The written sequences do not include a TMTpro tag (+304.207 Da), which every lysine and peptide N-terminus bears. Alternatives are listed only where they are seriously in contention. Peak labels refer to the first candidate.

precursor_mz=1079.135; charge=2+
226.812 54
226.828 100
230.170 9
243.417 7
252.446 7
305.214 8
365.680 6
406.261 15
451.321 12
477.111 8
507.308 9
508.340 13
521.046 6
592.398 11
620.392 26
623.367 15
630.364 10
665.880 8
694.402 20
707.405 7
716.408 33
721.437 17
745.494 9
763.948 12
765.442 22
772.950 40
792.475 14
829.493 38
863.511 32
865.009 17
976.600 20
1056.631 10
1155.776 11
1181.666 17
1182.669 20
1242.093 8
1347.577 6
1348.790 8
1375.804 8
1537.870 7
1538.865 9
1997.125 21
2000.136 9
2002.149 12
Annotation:
* 451.321 = y1
* 508.340 = y2
* 623.367 = y3
* 694.402 = y4
* 765.442 = y5
* 1181.666 = y9
* 1537.870 = y13
* 406.261 = b1
* 507.308 = b2
* 620.392 = b3
* 721.437 = b4
* 792.475 = b5
* 863.511 = b6
* 976.600 = b7
* 592.398 = a3
* 305.214 = intact tag
* 1182.669 = y9 13C
* 1538.865 = y13 13C
Hits:
  TTLTAAITTTLAAS[Formyl]GK, probability 90%
Modifications: formylation on S14
Elemental formula: C82[13C]14H167N19[15N]4O31
Theoretical neutral mass: 2156.2549 Da
Bond coverage: 12 of 15
Protein match: Elongation factor Tu (tuf, Q6MJ00)
Protein positions: 26-41

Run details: Cleaved with trypsin. Instrument: Orbitrap Fusion Lumos.